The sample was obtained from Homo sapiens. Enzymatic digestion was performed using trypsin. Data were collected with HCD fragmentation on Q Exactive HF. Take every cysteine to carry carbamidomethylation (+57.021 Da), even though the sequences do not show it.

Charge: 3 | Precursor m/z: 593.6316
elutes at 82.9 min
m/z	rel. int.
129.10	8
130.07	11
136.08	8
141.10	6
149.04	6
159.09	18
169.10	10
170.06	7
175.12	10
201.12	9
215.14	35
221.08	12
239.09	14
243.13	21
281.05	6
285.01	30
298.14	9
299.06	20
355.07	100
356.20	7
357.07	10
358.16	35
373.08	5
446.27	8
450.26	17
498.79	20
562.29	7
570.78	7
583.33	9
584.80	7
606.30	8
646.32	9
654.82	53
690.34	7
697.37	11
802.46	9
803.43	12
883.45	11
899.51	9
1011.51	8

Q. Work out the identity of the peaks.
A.
* 159.09 = Imm-W
* 175.12 = y1
* 215.14 = a2
* 243.13 = b2
* 298.14 = int. PAE
* 358.16 = b3
* 446.27 = y4
* 570.78 = y9^2
* 583.33 = y5
* 606.30 = y10^2
* 646.32 = y11-NH3^2
* 654.82 = y11^2
* 697.37 = y6
* 883.45 = y7
* 1011.51 = y8

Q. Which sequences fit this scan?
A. LEDLPAEQWNHATVR (0.99)